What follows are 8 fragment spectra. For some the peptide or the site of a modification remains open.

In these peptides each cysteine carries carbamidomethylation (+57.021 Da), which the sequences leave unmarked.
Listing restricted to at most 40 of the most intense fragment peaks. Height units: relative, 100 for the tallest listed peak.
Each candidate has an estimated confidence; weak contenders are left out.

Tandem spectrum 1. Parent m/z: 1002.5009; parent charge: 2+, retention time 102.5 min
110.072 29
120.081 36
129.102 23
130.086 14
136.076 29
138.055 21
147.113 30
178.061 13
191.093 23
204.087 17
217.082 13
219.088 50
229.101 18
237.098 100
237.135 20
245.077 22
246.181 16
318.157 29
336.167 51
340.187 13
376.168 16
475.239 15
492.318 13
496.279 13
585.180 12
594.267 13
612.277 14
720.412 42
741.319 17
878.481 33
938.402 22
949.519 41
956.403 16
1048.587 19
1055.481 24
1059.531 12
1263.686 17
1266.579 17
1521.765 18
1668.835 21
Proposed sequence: (ac)-GHVFEESQVAGTPMFVVK (0.99)
Modified residues: acetylation on the N-terminus
Matched intensity: 82%
Fragment matches:
110.072 29 H immonium
120.081 36 F immonium
129.102 23 y(1)-H2O
130.086 14 y(1)-NH3
136.076 29 unassigned
138.055 21 unassigned
147.113 30 y(1)
178.061 13 unassigned
191.093 23 unassigned
204.087 17 unassigned
217.082 13 internal ES
219.088 50 b(2)-H2O
229.101 18 internal PM
237.098 100 b(2)
237.135 20 internal HV
245.077 22 unassigned
246.181 16 y(2)
318.157 29 b(3)-H2O
336.167 51 b(3)
340.187 13 unassigned
376.168 16 internal PMF
475.239 15 internal PMFV
492.318 13 y(4)
496.279 13 unassigned
585.180 12 unassigned
594.267 13 b(5)-H2O
612.277 14 b(5)
720.412 42 y(6)
741.319 17 b(6)
878.481 33 y(8)
938.402 22 b(8)-H2O
949.519 41 y(9)
956.403 16 b(8)
1048.587 19 y(10)
1055.481 24 b(9)
1059.531 12 unassigned
1263.686 17 y(12)
1266.579 17 b(12)-H2O
1521.765 18 y(14)
1668.835 21 y(15)

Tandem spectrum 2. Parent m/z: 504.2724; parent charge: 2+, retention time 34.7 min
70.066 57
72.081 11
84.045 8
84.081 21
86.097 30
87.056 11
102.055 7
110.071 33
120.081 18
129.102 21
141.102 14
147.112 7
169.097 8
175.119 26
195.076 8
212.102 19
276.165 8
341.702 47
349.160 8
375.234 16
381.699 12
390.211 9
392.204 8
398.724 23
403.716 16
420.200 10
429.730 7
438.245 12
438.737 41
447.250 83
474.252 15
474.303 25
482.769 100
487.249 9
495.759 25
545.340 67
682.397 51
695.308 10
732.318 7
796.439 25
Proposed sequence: (carb)-APNHAVVTR (0.99)
Modified residues: carbamylation on the N-terminus
Matched intensity: 65%
Fragment matches:
70.066 57 P immonium
72.081 11 V immonium
84.045 8 unassigned
84.081 21 unassigned
86.097 30 unassigned
87.056 11 a(1)
102.055 7 unassigned
110.071 33 H immonium
120.081 18 unassigned
129.102 21 unassigned
141.102 14 unassigned
147.112 7 unassigned
169.097 8 unassigned
175.119 26 y(1)
195.076 8 unassigned
212.102 19 b(2)
276.165 8 y(2)
341.702 47 y(6)^2+
349.160 8 internal PNH
375.234 16 y(3)
381.699 12 unassigned
390.211 9 y(7)-NH3^2+
392.204 8 unassigned
398.724 23 y(7)^2+
403.716 16 unassigned
420.200 10 internal PNHA
429.730 7 unassigned
438.245 12 y(8)-H2O^2+
438.737 41 y(8)-NH3^2+
447.250 83 y(8)^2+
474.252 15 unassigned
474.303 25 y(4)
482.769 100 unassigned
487.249 9 unassigned
495.759 25 precursor-NH3^2+
545.340 67 y(5)
682.397 51 y(6)
695.308 10 unassigned
732.318 7 unassigned
796.439 25 y(7)

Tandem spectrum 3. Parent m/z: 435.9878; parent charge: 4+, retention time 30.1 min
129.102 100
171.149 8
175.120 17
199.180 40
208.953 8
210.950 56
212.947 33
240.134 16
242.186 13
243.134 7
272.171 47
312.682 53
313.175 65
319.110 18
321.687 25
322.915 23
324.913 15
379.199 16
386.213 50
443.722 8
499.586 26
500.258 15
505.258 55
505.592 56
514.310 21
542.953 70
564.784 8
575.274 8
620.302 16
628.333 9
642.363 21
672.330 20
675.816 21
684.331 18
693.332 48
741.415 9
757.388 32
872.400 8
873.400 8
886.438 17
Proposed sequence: LLKEQEIEDQKNPR with an M+1 precursor (0.90)
Modified residues: none
Matched intensity: 61%
Fragment matches:
129.102 100 unassigned
171.149 8 unassigned
175.120 17 y(1)
199.180 40 a(2)
208.953 8 unassigned
210.950 56 unassigned
212.947 33 unassigned
240.134 16 unassigned
242.186 13 internal LK
243.134 7 internal EI
272.171 47 y(2)
312.682 53 unassigned
313.175 65 y(5)-NH3^2+
319.110 18 unassigned
321.687 25 y(5)^2+
322.915 23 unassigned
324.913 15 unassigned
379.199 16 y(6)^2+
386.213 50 y(3)
443.722 8 y(7)^2+
499.586 26 unassigned
500.258 15 y(8)^2+
505.258 55 y(12)^3+
505.592 56 y(12)^3+ iso1
514.310 21 y(4)
542.953 70 y(13)^3+
564.784 8 y(9)^2+
575.274 8 unassigned
620.302 16 y(10)-NH3^2+
628.333 9 unassigned
642.363 21 y(5)
672.330 20 unassigned
675.816 21 unassigned
684.331 18 y(11)-H2O^2+
693.332 48 y(11)^2+
741.415 9 b(6)
757.388 32 y(6)
872.400 8 unassigned
873.400 8 unassigned
886.438 17 y(7)

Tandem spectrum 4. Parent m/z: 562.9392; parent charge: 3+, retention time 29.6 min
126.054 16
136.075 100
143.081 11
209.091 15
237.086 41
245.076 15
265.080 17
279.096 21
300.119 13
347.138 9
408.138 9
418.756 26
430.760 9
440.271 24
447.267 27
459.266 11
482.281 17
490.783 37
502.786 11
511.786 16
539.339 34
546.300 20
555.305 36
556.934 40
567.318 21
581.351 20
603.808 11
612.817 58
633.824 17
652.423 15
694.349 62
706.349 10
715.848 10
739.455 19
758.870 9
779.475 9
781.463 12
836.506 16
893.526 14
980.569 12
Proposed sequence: (ac)-QEYDESGPSIVHRK (0.99)
Modified residues: acetylation on the N-terminus
Matched intensity: 69%
Fragment matches:
126.054 16 unassigned
136.075 100 Y immonium
143.081 11 a(1)
209.091 15 unassigned
237.086 41 unassigned
245.076 15 internal DE
265.080 17 unassigned
279.096 21 internal YD
300.119 13 b(2)
347.138 9 unassigned
408.138 9 internal EYD
418.756 26 y(7)^2+
430.760 9 unassigned
440.271 24 y(3)
447.267 27 y(8)^2+
459.266 11 unassigned
482.281 17 unassigned
490.783 37 y(9)^2+
502.786 11 unassigned
511.786 16 unassigned
539.339 34 y(4)
546.300 20 y(10)-H2O^2+
555.305 36 y(10)^2+
556.934 40 precursor-H2O^3+
567.318 21 unassigned
581.351 20 unassigned
603.808 11 y(11)-H2O^2+
612.817 58 y(11)^2+
633.824 17 unassigned
652.423 15 y(5)
694.349 62 y(12)^2+
706.349 10 unassigned
715.848 10 unassigned
739.455 19 y(6)
758.870 9 y(13)^2+
779.475 9 unassigned
781.463 12 unassigned
836.506 16 y(7)
893.526 14 y(8)
980.569 12 unassigned

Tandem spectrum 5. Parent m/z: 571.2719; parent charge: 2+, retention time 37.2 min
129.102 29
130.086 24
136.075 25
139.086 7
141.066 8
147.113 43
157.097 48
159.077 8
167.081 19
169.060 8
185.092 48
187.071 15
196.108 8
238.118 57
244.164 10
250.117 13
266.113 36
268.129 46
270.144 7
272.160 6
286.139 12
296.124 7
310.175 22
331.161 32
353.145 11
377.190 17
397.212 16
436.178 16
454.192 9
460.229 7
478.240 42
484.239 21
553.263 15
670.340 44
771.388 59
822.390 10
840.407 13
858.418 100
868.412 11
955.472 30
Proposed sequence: (ac)-GSPSTVSSSYK (0.99)
Modified residues: acetylation on the N-terminus
Matched intensity: 73%
Fragment matches:
129.102 29 y(1)-H2O
130.086 24 y(1)-NH3
136.075 25 Y immonium
139.086 7 unassigned
141.066 8 unassigned
147.113 43 y(1)
157.097 48 internal SP-CO
159.077 8 a(2)
167.081 19 internal SP-H2O
169.060 8 b(2)-H2O
185.092 48 internal SP
187.071 15 b(2)
196.108 8 unassigned
238.118 57 unassigned
244.164 10 unassigned
250.117 13 unassigned
266.113 36 b(3)-H2O
268.129 46 unassigned
270.144 7 unassigned
272.160 6 unassigned
286.139 12 y(5)^2+
296.124 7 unassigned
310.175 22 y(2)
331.161 32 unassigned
353.145 11 b(4)-H2O
377.190 17 y(7)-H2O^2+
397.212 16 unassigned
436.178 16 unassigned
454.192 9 b(5)-H2O
460.229 7 unassigned
478.240 42 y(9)^2+
484.239 21 y(4)
553.263 15 b(6)-H2O
670.340 44 y(6)
771.388 59 y(7)
822.390 10 unassigned
840.407 13 y(8)-H2O
858.418 100 y(8)
868.412 11 unassigned
955.472 30 y(9)

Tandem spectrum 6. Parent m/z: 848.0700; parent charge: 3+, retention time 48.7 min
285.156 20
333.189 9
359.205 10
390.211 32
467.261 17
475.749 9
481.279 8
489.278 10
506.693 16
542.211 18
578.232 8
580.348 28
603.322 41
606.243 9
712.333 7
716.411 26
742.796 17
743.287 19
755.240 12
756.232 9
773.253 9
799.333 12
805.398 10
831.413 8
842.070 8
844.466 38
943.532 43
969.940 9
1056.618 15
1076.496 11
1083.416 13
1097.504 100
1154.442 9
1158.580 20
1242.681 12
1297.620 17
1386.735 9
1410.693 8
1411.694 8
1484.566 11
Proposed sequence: AGGHCGSFPAAAAGSGEIVQLNVGGTR with an M+1 precursor (0.90)
Modified residues: only the fixed ones
Matched intensity: 38%
Fragment matches:
285.156 20 internal AAAA
333.189 9 y(3)
359.205 10 unassigned
390.211 32 y(4)
467.261 17 unassigned
475.749 9 unassigned
481.279 8 unassigned
489.278 10 y(5)
506.693 16 unassigned
542.211 18 unassigned
578.232 8 unassigned
580.348 28 unassigned
603.322 41 y(6)
606.243 9 unassigned
712.333 7 unassigned
716.411 26 y(7)
742.796 17 unassigned
743.287 19 unassigned
755.240 12 unassigned
756.232 9 unassigned
773.253 9 unassigned
799.333 12 unassigned
805.398 10 unassigned
831.413 8 unassigned
842.070 8 precursor-NH3^3+
844.466 38 y(8)
943.532 43 y(9)
969.940 9 unassigned
1056.618 15 y(10)
1076.496 11 unassigned
1083.416 13 unassigned
1097.504 100 unassigned
1154.442 9 unassigned
1158.580 20 unassigned
1242.681 12 y(12)
1297.620 17 unassigned
1386.735 9 y(14)
1410.693 8 unassigned
1411.694 8 unassigned
1484.566 11 unassigned

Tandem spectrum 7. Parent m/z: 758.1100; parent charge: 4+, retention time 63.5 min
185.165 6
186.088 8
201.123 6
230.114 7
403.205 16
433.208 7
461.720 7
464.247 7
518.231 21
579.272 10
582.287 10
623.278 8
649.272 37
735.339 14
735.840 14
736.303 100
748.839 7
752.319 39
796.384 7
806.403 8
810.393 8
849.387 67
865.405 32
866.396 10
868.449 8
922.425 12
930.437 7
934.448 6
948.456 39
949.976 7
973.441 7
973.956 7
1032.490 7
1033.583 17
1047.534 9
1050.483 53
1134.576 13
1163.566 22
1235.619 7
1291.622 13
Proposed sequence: HLNEEELGQLQTQASDTSVVLSMDNNR with an M+1 precursor (0.75); or HLNEEELGQLQTQ(deam)ASDTSVVLSMDNNR (0.10)
Fragment matches, taking the likeliest candidate:
185.165 6 unassigned
186.088 8 internal GQ
201.123 6 internal LS
230.114 7 internal QT
403.205 16 y(3)
433.208 7 b(7)^2+
461.720 7 b(8)^2+
464.247 7 unassigned
518.231 21 y(4)
579.272 10 unassigned
582.287 10 b(10)^2+
623.278 8 b(5)
649.272 37 y(5)
735.339 14 unassigned
735.840 14 unassigned
736.303 100 y(6)
748.839 7 unassigned
752.319 39 b(6)
796.384 7 b(14)^2+
806.403 8 unassigned
810.393 8 unassigned
849.387 67 y(7)
865.405 32 b(7)
866.396 10 unassigned
868.449 8 unassigned
922.425 12 b(8)
930.437 7 y(8)-H2O
934.448 6 unassigned
948.456 39 y(8)
949.976 7 unassigned
973.441 7 unassigned
973.956 7 unassigned
1032.490 7 unassigned
1033.583 17 unassigned
1047.534 9 y(9)
1050.483 53 b(9)
1134.576 13 unassigned
1163.566 22 b(10)
1235.619 7 unassigned
1291.622 13 b(11)

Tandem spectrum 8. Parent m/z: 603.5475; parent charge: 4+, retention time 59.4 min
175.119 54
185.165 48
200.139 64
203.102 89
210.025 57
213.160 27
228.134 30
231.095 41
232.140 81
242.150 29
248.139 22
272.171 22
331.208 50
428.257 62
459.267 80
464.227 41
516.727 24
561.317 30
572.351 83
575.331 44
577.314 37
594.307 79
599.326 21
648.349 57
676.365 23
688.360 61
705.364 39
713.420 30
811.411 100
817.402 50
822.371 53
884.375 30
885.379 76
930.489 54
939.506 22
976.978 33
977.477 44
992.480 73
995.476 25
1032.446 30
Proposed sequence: TENLNDDEKLNNAKYAISMAR with an M+1 precursor (0.90)
Modified residues: none
Matched intensity: 28%
Fragment matches:
175.119 54 y(1)
185.165 48 unassigned
200.139 64 unassigned
203.102 89 a(2)
210.025 57 unassigned
213.160 27 unassigned
228.134 30 unassigned
231.095 41 b(2)
232.140 81 unassigned
242.150 29 unassigned
248.139 22 unassigned
272.171 22 unassigned
331.208 50 unassigned
428.257 62 unassigned
459.267 80 unassigned
464.227 41 y(4)
516.727 24 unassigned
561.317 30 unassigned
572.351 83 unassigned
575.331 44 unassigned
577.314 37 y(5)
594.307 79 unassigned
599.326 21 unassigned
648.349 57 y(6)
676.365 23 y(12)^2+
688.360 61 unassigned
705.364 39 unassigned
713.420 30 unassigned
811.411 100 y(7)
817.402 50 unassigned
822.371 53 unassigned
884.375 30 unassigned
885.379 76 unassigned
930.489 54 unassigned
939.506 22 y(8)
976.978 33 y(17)^2+
977.477 44 y(17)^2+ iso1
992.480 73 unassigned
995.476 25 unassigned
1032.446 30 unassigned

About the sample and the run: The origin of the sample is Homo sapiens. Digestion protease: trypsin. Ion dissociation was performed by HCD.